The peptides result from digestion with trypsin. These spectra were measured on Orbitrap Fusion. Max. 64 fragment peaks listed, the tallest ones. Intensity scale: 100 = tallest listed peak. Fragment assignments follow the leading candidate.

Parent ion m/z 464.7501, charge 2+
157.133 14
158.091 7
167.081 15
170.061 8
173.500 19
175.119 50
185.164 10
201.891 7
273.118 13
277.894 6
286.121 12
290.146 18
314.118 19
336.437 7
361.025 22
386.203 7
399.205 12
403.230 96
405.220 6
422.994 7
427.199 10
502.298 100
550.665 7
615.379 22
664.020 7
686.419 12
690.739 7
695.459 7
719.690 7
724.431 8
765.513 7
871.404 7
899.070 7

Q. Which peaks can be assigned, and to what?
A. {"175.119": "y1 +R", "290.146": "y2 +D", "403.230": "y3 +L", "502.298": "y4 +V", "615.379": "y5 +L", "686.419": "y6 +A", "314.118": "b3 +(pyro)-QMA", "427.199": "b4 +L", "158.091": "y1-NH3", "273.118": "y2-NH3", "386.203": "y3-NH3", "286.121": "a3", "399.205": "a4"}

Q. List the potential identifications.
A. (pyro)-QMALVLDR
Conf.: secure, 99%
Not ruled out: none found

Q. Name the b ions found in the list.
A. b3 and b4.

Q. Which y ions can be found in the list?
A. y1, y2, y3, y4, y5 and y6.

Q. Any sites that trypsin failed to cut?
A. The peptide contains none.